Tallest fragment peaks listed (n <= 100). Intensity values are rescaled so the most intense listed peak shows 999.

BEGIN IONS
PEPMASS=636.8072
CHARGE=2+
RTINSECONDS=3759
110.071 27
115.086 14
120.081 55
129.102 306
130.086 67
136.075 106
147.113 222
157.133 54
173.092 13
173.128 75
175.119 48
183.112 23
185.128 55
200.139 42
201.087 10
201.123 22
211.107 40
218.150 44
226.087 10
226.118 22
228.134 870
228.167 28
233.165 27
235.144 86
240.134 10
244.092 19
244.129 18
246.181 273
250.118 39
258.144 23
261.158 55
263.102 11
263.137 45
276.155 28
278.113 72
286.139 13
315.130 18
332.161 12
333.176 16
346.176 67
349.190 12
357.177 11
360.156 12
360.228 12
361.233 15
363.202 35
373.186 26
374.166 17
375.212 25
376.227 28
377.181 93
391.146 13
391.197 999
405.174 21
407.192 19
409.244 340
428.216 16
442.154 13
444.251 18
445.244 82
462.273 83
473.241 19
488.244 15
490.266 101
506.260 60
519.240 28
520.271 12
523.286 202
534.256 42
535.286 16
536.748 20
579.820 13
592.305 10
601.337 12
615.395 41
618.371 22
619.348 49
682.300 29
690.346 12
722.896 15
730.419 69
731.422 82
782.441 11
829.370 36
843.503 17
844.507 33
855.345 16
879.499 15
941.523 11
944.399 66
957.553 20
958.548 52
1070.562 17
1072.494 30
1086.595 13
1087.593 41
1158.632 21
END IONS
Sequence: SLKDFYGEDAK
Reliability: 0.90
PTMs: none
Monoisotopic mass: 1271.6034 Da
Error: -2.8 ppm
Protein match: Aldehyde dehydrogenase, dimeric NADP-preferring (Aldh3a1, P47739)
Order taken from the database: S1-L2, G7-E8
Annotated peaks:
mz,ion
120.081,imm(F)
129.102,y1-H2O
130.086,y1-NH3
136.075,imm(Y)
147.113,y1
173.128,a2
183.112,b2-H2O
200.139,y2-H2O
201.123,b2
218.150,y2
333.176,y3
519.240,y5
536.748,y9++
682.300,y6
829.370,y7
944.399,y8
1072.494,y9
Likely also present: LAENIDAQLKR, charge 2, m/z 635.86; its peaks: y1 175.119, b2 185.128, b4 428.216, y5 615.395, y6 730.419, y7 843.503, y8 957.553, y9 1086.595

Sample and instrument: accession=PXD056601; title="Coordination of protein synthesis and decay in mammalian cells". The sample was prepared from Mus musculus. enzyme=trypsin. The fragmentation method was HCD, and the measurements were made on Orbitrap Exploris 480.